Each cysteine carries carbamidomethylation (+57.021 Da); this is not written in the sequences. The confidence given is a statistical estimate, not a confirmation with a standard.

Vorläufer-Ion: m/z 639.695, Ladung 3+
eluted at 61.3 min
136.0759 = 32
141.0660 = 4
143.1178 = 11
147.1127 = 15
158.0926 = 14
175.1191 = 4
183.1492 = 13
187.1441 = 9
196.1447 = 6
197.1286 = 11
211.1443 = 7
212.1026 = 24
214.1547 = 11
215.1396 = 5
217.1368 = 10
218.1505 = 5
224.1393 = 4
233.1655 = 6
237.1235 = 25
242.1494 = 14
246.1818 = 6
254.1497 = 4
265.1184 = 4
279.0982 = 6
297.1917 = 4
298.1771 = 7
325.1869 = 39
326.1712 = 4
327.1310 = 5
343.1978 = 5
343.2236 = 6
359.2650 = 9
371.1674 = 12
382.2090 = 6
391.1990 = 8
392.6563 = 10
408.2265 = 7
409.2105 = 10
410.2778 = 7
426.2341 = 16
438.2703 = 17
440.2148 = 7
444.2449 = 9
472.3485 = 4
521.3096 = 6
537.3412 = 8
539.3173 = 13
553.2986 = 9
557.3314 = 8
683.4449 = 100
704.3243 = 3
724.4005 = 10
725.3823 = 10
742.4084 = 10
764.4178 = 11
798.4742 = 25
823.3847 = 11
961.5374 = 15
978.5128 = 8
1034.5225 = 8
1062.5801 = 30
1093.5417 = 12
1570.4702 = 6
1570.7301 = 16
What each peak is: 136.0759 Imm-Y, 147.1127 y_1, 187.1441 IT-CO internal, 197.1286 IT-H2O internal, 212.1026 PN internal, 214.1547 a_2, 215.1396 IT internal, 224.1393 b_2-H2O, 237.1235 TY-CO internal, 242.1494 b_2, 246.1818 y_2, 265.1184 TY internal, 279.0982 YD internal, 325.1869 b_3-H2O, 326.1712 b_3-NH3, 327.1310 DPN internal, 343.1978 b_3, 359.2650 y_3, 426.2341 b_4-H2O, 438.2703 PNII internal, 440.2148 DPNI internal, 444.2449 b_4, 472.3485 y_4, 537.3412 PNIIV internal, 539.3173 b_5-H2O, 557.3314 b_5, 683.4449 y_6, 724.4005 b_7-H2O, 725.3823 b_7-NH3, 742.4084 b_7, 798.4742 y_7, 961.5374 y_8, 1062.5801 y_9
Interpretation: QITTIQGITYDPNIIVK
Posterior probability: 99%
Lower-ranked matches: none in contention
Modifications: none
Molecular formula: C87H145N21O27
Share of listed intensity explained: 67%
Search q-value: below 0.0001

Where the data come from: The specimen is from Schistosoma mansoni. Sample conditions: material: esophageal fragment; time: adult, 45 days after mouse infection. Protease for the digest: trypsin.